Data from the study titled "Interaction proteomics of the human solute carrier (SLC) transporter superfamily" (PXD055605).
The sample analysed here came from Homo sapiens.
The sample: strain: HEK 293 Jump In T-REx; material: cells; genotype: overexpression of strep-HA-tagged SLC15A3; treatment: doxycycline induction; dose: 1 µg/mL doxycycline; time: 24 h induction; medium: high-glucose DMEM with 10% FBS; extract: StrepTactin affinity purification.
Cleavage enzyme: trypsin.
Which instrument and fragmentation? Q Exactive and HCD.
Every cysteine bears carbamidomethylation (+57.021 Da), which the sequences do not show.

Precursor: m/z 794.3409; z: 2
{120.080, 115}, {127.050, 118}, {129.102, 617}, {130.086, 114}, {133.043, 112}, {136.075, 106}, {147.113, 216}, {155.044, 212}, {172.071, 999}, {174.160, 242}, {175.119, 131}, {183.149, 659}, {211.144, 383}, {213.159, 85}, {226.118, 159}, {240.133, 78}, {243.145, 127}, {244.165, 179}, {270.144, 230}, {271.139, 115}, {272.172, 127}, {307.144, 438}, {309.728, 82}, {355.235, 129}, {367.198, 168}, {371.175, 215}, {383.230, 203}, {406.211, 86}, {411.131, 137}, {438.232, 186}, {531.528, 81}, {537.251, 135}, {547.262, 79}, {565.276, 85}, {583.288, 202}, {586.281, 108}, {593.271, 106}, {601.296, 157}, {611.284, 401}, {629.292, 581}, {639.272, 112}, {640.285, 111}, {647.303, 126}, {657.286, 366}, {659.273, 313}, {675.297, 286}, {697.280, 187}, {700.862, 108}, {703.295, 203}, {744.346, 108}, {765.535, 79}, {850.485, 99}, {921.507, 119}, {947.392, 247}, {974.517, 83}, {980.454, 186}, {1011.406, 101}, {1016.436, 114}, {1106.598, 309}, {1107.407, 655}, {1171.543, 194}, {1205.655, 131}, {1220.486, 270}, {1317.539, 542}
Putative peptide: GNVPLCSYCMVCK
Chance of being right: 0.99
Mods: only the fixed ones; Formula: C65H106N18O20S4; Calculated mass: 1586.6714 Da; Mass error: -2.6 ppm; Share of listed intensity explained: 41%; Cleavages seen: 9 of 12; Organism: Homo sapiens; Precursor neutral mass: 1586.667 Da
Fragment annotation: 129.102: y(1)-18, 130.086: y(1)-17, 133.043: imm. C(cam), 136.075: imm. Y, 147.113: y(1), 155.044: b(2)-17, 172.071: b(2), 243.145: a(3), 271.139: b(3), 307.144: y(2), 371.175: internal PLC, 406.211: y(3), 411.131: internal CSY, 537.251: y(4), 659.273: y(10)^2, 697.280: y(5), 1107.407: y(8), 1220.486: y(9), 1317.539: y(10)
Probable co-eluting peptide: TPALVNAAVTYSKPR, 2+, precursor 794.45. Ions: 175.119: y(1), 270.144: b(3), 272.172: y(2), 383.230: b(4), 921.507: y(8), 1106.598: y(10), 1205.655: y(11)